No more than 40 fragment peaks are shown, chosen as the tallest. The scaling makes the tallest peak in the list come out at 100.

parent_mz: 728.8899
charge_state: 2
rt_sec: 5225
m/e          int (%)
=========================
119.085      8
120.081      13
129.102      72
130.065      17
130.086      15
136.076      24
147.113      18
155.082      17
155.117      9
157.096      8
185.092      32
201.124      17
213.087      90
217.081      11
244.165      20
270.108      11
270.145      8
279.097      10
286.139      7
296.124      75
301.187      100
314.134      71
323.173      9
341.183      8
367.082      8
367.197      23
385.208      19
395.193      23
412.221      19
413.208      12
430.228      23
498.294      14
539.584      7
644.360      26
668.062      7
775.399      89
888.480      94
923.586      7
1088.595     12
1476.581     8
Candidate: GVPDTVIMTLEGPK, 99%
PTMs: none
Chemical formula: C64H109N15O21S
Calculated monoisotopic mass: 1455.7643 Da
Error: +0.6 ppm
Share of listed intensity explained: 78%
Protein: YbbR-like family protein (BG04_2469, A0A0B6AIQ7)
Protein positions: 70-83
Taxon: Priestia megaterium
Order not shown by the fragments: G1-V2, P3-D4, T5-V6, T9-L10
Labelled peaks: y3+ = 301.187, y8+ = 888.480, internal-PD = 213.087, y7+ = 775.399, internal-PDT-H2O = 296.124, a2+ = 129.102, internal-PDT = 314.134, internal-PD-CO = 185.092, y6+ = 644.360, y4+ = 430.228, y2+ = 244.165, y4-H2O+ = 412.221, y1+ = 147.113, internal-GP = 155.082, internal-TV = 201.124, y1-NH3+ = 130.086, y10+ = 1088.595, y4-NH3+ = 413.208, internal-DT = 217.081, b2+ = 157.096

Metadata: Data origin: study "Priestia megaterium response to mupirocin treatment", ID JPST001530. Origin (species): Priestia megaterium NBRC 15308 = ATCC 14581. The sample: strain: NBRC 15308 (ATCC 14581). For digestion, trypsin was used. MS/MS acquired on Q Exactive.